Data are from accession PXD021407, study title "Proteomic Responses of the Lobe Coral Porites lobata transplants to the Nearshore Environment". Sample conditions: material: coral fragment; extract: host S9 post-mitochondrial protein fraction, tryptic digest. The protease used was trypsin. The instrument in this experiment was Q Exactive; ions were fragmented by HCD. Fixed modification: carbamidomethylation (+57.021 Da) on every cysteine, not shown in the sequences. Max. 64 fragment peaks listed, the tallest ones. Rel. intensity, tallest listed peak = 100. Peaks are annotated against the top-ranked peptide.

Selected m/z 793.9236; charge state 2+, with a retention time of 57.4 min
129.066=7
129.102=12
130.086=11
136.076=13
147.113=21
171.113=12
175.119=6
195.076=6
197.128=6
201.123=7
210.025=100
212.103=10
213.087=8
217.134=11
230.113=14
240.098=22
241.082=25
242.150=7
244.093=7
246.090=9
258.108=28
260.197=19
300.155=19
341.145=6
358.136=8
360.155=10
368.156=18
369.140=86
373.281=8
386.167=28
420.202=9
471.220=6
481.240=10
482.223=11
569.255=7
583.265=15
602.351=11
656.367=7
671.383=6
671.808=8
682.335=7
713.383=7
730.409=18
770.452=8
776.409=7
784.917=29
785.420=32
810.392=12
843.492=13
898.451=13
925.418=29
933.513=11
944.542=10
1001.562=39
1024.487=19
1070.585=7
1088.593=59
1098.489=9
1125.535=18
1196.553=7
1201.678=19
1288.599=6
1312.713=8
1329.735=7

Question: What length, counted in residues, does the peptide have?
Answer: 14 amino acid residues.

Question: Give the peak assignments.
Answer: 129.102 [y1-H2O], 130.086 [y1-NH3], 147.113 [y1], 201.123 [int. LS], 230.113 [a2], 240.098 [b2-H2O], 241.082 [b2-NH3], 242.150 [int. QL], 258.108 [b2], 260.197 [y2], 358.136 [int. QND], 368.156 [b3-H2O], 369.140 [b3-NH3], 373.281 [y3], 386.167 [b3], 471.220 [int. IQND], 481.240 [b4-H2O], 482.223 [b4-NH3], 569.255 [b5-NH3], 602.351 [y5], 656.367 [y12-H2O^2], 713.383 [y6-NH3], 730.409 [y6], 784.917 [parent-H2O^2], 785.420 [parent-H2O^2 iso1], 843.492 [y7], 944.542 [y8], 1001.562 [y9], 1070.585 [y10-H2O], 1088.593 [y10], 1196.553 [b11-H2O], 1201.678 [y11], 1312.713 [y12-NH3], 1329.735 [y12]

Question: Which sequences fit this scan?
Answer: QEQLSGTIQNDILK [high]
Further peaks fit a co-eluting peptide: ALDNQLYVAAVSPAR/2 at m/z 794.43, with 175.119 [y1], 300.155 [b3], 671.383 [y7], 770.452 [y8], 933.513 [y9]